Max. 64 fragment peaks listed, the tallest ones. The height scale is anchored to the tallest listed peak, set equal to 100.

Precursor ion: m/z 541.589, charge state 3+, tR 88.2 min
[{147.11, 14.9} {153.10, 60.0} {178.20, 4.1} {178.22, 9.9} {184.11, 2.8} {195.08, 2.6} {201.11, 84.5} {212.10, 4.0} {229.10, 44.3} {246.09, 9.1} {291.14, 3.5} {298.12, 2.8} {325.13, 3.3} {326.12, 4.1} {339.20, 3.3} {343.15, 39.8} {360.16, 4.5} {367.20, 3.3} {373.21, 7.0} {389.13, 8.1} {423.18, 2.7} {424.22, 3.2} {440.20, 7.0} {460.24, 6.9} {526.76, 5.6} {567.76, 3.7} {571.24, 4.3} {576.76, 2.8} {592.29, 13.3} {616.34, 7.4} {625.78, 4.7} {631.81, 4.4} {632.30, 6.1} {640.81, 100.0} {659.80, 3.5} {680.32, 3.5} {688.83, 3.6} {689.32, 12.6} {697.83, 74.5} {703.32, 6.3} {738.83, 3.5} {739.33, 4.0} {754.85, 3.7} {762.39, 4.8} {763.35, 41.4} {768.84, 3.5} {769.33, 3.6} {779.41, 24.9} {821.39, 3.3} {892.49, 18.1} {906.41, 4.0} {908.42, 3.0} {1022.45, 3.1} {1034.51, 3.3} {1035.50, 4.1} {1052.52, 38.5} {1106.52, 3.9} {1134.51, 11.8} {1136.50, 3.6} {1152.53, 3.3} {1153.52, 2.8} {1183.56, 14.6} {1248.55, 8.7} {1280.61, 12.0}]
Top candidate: PMNPMC(+57.02)IYRSPEK
Reliability: almost certain, 99%
Alternative assignments: none found
Molecular formula: C69H111N19O20S3; Calculated monoisotopic mass: 1621.7415 Da; Intensity explained: 78%; Bond coverage: 11 of 12; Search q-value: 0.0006; Measured neutral mass: 1621.745 Da; Peptide ends: one end was not made by the enzyme
Explained peaks:
147.11 → y_1 +K
373.21 → y_3 +PE
460.24 → y_4 +S
616.34 → y_5 +R
779.41 → y_6 +Y
892.49 → y_7 +I
1052.52 → y_8 +C(+57.02)
526.76 → y_8++
1183.56 → y_9 +M
592.29 → y_9++
1280.61 → y_10 +P
640.81 → y_10++
697.83 → y_11++ +N
763.35 → y_12++ +M
229.10 → b_2 +PM
343.15 → b_3 +N
440.20 → b_4 +P
571.24 → b_5 +M
625.78 → b_10++
738.83 → b_12++ +PE
762.39 → y_6-NH3
1034.51 → y_8-H2O
1035.50 → y_8-NH3
631.81 → y_10-H2O++
632.30 → y_10-NH3++
688.83 → y_11-H2O++
689.32 → y_11-NH3++
325.13 → b_3-H2O
326.12 → b_3-NH3
201.11 → a_2
184.11 → int. NP-CO
212.10 → int. NP
246.09 → int. MN
389.13 → int. PMC(+57.02)
739.33 → b_12++ 13C

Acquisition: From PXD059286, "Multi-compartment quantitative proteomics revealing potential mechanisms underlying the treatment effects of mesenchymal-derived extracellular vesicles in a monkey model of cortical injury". The sample under study is from Macaca mulatta. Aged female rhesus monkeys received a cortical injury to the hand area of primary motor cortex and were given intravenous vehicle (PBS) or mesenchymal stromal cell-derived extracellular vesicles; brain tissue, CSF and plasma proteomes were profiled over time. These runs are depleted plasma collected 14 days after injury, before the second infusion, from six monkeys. Sample details: material: depleted plasma; health: cortical injury of primary motor cortex; time: 14 days after injury (before second infusion). Enzyme used for proteolysis: trypsin. Mass spectrometer: Orbitrap Fusion Lumos. Fragmentation method: HCD.